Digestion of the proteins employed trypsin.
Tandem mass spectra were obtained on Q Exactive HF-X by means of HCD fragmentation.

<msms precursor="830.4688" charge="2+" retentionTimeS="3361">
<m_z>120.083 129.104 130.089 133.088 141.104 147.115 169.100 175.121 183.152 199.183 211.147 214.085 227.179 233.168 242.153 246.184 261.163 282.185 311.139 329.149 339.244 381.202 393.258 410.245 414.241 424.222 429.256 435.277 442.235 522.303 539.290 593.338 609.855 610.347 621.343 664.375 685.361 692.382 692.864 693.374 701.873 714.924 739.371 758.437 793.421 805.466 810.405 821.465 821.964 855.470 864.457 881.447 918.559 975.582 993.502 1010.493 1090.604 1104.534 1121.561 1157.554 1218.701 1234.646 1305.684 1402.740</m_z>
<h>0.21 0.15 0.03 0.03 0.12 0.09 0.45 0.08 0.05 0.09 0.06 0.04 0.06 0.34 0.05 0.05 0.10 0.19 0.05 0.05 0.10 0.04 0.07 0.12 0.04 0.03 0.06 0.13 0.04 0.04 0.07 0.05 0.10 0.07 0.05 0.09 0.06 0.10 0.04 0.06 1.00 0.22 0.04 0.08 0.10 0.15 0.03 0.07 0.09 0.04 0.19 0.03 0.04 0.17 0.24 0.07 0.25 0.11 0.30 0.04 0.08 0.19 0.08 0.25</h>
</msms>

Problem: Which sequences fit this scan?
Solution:
1. GSSPLKDGILAADFLR (prob. 0.99)

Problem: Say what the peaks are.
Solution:
* 175.12 = y1
* 435.28 = y3
* 621.34 = y5
* 692.38 = y6
* 805.47 = y7
* 918.56 = y8
* 975.58 = y9
* 1090.60 = y10
* 1218.70 = y11
* 609.86 = y11^2
* 714.92 = y13^2
* 758.44 = y14^2
* 329.15 = b4
* 442.24 = b5
* 685.36 = b7
* 855.47 = b9
* 214.09 = b3-H2O
* 311.14 = b4-H2O
* 424.22 = b5-H2O
* 414.24 = a5
* 821.47 = precursor-H2O^2
* 339.24 = int(PLK)
* 120.08 = imm F
* 821.96 = precursor-H2O^2 iso1

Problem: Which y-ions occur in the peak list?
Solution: y1, y3, y5, y6, y7, y8, y9, y10, y11, y13 and y14.

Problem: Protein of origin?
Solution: tRNA uridine 5-carboxymethylaminomethyl modification enzyme MnmG (mnmG, A0AAW8RDJ3, Carnobacterium divergens), residues 502 to 517.

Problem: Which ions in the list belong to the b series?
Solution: b4, b5, b7 and b9.